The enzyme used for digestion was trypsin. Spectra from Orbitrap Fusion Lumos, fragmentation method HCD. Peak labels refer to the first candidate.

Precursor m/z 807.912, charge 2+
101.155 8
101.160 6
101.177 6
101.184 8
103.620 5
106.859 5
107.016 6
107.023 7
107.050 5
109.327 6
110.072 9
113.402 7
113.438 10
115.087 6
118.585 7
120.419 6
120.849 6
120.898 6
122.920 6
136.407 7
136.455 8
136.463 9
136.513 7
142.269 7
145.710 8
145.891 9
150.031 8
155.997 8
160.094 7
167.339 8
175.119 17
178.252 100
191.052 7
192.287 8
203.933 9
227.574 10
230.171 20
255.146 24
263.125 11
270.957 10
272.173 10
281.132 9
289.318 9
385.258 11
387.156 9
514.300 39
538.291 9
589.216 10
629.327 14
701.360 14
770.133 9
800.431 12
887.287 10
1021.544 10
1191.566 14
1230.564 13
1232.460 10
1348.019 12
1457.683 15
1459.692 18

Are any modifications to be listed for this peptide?
Yes, a TMT 6/10/11-plex tag on the N-terminus and deamidation on Q10.

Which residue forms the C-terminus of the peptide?
Arginine, written R.

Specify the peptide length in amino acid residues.
Length: 13 residues.

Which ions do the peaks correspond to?
175.119: y1
272.173: y2
385.258: y3
514.300: y4
629.327: y5
1191.566: y11
538.291: b4
701.360: b5
800.431: b6
1230.564: b10
255.146: y2-17
110.072: imm H
230.171: intact tag

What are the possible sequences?
* [+229.1629]-GHGGYVGEDQ[+0.9840]IPR, 99%

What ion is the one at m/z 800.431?
m/z 800.431 represents b6, namely the first 6 residues (GHGGYV), charge 1+.

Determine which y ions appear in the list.
y1, y2, y3, y4, y5 and y11.